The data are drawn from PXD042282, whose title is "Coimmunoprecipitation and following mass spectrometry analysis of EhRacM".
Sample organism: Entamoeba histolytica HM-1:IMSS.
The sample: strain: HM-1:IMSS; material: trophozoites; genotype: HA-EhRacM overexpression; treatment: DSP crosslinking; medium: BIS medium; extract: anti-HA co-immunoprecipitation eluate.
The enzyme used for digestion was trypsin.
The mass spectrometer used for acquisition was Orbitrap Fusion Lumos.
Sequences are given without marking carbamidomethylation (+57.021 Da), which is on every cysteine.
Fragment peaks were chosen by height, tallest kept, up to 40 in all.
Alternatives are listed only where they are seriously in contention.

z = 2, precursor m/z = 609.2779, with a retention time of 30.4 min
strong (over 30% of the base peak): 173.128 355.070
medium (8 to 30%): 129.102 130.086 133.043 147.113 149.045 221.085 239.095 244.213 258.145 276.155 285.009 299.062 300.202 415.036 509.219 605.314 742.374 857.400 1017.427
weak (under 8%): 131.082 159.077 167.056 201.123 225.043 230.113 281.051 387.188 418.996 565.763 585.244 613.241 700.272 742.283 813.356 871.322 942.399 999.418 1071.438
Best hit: SLCDHSLEEK [firm, 99%]
Modified residues: only the fixed ones; Formula: C49H80N14O20S; Theoretical neutral mass: 1216.5394 Da; Mass error: +1.5 ppm; Taxon: Entamoeba histolytica; Residues the ladder does not order: none
Fragment ions:
* 147.113 = y1
* 276.155 = y2
* 605.314 = y5
* 742.374 = y6
* 857.400 = y7
* 1017.427 = y8
* 509.219 = y8++
* 565.763 = y9++
* 201.123 = b2
* 613.241 = b5
* 700.272 = b6
* 813.356 = b7
* 942.399 = b8
* 1071.438 = b9
* 129.102 = y1-H2O
* 130.086 = y1-NH3
* 258.145 = y2-H2O
* 387.188 = y3-H2O
* 999.418 = y8-H2O
* 173.128 = a2
* 585.244 = a5
* 133.043 = C(cam) immonium